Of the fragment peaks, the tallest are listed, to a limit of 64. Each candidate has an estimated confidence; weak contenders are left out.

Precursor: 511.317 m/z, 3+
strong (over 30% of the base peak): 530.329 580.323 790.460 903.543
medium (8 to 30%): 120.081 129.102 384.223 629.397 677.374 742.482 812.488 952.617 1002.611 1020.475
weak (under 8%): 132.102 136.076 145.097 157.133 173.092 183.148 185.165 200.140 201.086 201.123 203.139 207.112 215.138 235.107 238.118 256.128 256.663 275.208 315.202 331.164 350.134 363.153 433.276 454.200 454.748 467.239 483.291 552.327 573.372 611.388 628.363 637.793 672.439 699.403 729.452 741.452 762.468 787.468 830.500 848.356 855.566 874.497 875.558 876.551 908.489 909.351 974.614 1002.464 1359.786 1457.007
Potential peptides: {"RFYLPILVPSAKK": 0.99}
Formula: C75H122N18O16 | Theoretical neutral mass: 1530.9286 Da | Explained intensity: 77% | Bond coverage: 8 of 12 | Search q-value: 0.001 | Taxon: Homo sapiens | Neutral mass: 1530.929 Da | Residues the ladder does not order: R1-Y3, S10-A11
Peak labels: F immonium at 120.08, y1-H2O at 129.10, Y immonium at 136.08, int. AK at 200.14, int. PSA-H2O at 238.12, int. PSA at 256.13, y5-H2O^2 at 256.66, y2 at 275.21, y6^2 at 315.20, int. PSAK at 384.22, y4 at 433.28, b3 at 467.24, y5 at 530.33, a4 at 552.33, b4 at 580.32, y6-H2O at 611.39, y6 at 629.40, b5 at 677.37, y7 at 742.48, a6 at 762.47, b6 at 790.46, y8 at 855.57, b7 at 903.54, y9 at 952.62, a8 at 974.61, b8 at 1002.61

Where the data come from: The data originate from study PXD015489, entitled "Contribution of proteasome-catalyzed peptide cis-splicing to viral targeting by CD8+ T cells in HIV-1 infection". Biological source: Homo sapiens. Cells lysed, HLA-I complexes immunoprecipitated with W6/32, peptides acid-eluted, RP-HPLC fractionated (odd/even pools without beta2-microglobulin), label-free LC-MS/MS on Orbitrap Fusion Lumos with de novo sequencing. Conditions of this sample: strain: C8166; material: T cell line cells; treatment: uninfected; extract: HLA class I-bound peptides (W6/32 immunoprecipitation). A protease was not used on the sample before the peptides were measured. Data were collected on Orbitrap Fusion Lumos.